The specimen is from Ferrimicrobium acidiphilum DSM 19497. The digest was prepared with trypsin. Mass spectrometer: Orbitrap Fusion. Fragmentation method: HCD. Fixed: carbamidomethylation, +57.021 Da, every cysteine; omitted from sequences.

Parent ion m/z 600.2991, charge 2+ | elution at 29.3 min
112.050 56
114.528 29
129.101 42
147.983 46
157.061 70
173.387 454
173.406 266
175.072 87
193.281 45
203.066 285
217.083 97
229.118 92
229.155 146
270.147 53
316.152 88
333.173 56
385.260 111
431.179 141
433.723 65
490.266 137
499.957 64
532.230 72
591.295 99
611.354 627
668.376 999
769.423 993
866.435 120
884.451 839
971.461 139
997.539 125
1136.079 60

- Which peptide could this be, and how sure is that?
  SDLDTGPERPL
Assignment confidence: 99%

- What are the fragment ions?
  a2 (175.072); b2 (203.066); internal DT (217.083); internal DL (229.118); y2 (229.155); b3 (316.152); y3 (385.260); b4 (431.179); y8-H2O^2 (433.723); y9-H2O^2 (490.266); b5 (532.230); parent-H2O^2 (591.295); y5 (611.354); y6 (668.376); y7 (769.423); y8-H2O (866.435); y8 (884.451); b9 (971.461); y9 (997.539)